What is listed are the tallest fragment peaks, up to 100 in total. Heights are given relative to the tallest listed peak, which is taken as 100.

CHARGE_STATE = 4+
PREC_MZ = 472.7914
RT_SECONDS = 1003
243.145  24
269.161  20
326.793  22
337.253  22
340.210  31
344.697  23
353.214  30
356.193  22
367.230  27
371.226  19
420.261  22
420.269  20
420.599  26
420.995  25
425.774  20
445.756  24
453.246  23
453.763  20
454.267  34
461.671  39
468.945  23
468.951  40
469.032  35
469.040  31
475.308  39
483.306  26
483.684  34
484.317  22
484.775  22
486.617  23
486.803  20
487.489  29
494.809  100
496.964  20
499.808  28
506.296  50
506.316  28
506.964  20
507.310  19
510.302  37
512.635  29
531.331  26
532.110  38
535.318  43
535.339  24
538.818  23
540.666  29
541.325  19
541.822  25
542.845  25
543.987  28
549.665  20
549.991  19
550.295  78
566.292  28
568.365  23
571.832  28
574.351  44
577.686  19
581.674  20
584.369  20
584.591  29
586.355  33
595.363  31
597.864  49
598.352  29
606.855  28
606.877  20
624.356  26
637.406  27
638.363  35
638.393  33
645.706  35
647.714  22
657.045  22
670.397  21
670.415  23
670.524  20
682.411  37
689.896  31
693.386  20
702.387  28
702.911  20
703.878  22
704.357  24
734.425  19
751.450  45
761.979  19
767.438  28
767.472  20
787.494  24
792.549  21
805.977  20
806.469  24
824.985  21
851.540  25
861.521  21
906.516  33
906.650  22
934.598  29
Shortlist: {"KILEEKKLSRLPPSHL": "99%"}
PTMs: none | Chemical formula: C86H150N24O23 | Precursor error: +3.1 ppm | Explained intensity: 22% | Backbone bonds with an ion: 13 of 15 | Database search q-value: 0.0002 | From protein: D-amino-acid oxidase (Dao, P18894) | Protein positions: 330-345 | Protein's organism: Mus musculus | Measured neutral mass: 1887.136 Da
Marked peaks:
y2: 269.161
y3: 356.193
y4: 453.246
y5: 550.295
y8: 906.516
y8^2+: 453.763
y9^2+: 510.302
y10^2+: 574.351
y11^2+: 638.393
y12^2+: 702.911
y12^3+: 468.951
y13^2+: 767.438
y14^3+: 549.665
b4: 484.317
b6^2+: 371.226
b9^2+: 535.339
b14^3+: 540.666
b15^3+: 586.355
b3-18: 337.253
b7-18: 851.540
b8-17^2+: 483.306

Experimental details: Sample origin: Mus musculus. Endogenous peptide extraction from mouse plasma (6 µL equivalent) and organs (400 µg equivalent); timsTOF HT LC-MS with DDA and DIA acquisition; some liver DDA runs compare precursor charge ranges 1-5 and 2-5. Sample conditions: material: kidney; extract: endogenous peptide extract. The experiment did not involve protease digestion of the sample. Instrument = timsTOF HT.